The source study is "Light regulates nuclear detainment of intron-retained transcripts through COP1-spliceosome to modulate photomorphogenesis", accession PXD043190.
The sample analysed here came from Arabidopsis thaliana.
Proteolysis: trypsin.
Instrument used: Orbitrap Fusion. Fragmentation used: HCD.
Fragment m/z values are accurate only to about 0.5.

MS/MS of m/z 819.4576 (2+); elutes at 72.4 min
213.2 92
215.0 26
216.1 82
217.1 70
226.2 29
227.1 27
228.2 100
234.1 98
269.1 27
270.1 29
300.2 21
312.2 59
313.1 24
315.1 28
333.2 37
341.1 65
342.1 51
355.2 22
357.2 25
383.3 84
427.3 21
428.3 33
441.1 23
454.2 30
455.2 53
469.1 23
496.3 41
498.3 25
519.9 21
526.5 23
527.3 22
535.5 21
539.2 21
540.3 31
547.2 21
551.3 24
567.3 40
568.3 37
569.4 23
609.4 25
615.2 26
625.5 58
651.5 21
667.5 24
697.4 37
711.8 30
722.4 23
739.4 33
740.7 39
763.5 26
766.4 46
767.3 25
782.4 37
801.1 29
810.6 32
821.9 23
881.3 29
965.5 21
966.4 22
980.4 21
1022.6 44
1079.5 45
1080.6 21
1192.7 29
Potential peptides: {"VIVAIENPQDIIVQS": "firm"}
Modified residues: none
Formula: C73H124N18O24
Explained intensity: 31%
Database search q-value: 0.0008
Specificity: one end was not made by the enzyme
Residues the ladder does not order: V1-I2, P8-D10, Q14-S15
Ion assignments: y2 234.1, b2 213.2, b4 383.3, b3 312.2, b6 625.5, b10 1079.5, b5 496.3, y3 333.2, b7 739.4, p-H2O(2+) 810.6, b11 1192.7, y3-H2O 315.1, b7-NH3 722.4, a4 355.2, b10+i 1080.6